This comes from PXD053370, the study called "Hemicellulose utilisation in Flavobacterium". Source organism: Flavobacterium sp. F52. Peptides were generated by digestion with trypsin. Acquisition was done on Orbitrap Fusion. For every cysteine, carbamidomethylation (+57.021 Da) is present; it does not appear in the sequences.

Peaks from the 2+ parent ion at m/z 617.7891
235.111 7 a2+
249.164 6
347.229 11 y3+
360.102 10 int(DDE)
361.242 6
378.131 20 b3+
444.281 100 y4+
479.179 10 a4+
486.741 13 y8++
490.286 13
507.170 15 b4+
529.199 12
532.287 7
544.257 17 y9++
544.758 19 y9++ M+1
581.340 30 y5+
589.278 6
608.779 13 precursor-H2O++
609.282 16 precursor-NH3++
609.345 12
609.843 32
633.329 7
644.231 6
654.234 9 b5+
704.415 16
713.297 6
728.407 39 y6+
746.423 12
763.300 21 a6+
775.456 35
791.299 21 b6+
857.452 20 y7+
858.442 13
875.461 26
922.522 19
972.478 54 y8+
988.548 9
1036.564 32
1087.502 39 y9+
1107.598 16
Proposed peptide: FDDEFHPSLK
Confidence: confident
PTMs: none
Molecular formula: C57H79N13O18
Theoretical neutral mass: 1233.5666 Da
Matched intensity: 62%
Residues whose order the peaks leave open: S8-K10
Likely co-fragmented peptide: KANFATLELTK [z=2] - y3+ 361.242, y4+ 490.286, b5+ 532.287, y6+ 704.415, b7+ 746.423, y7+ 775.456, b8+ 875.461, y8+ 922.522, b9+ 988.548, y9+ 1036.564, y10+ 1107.598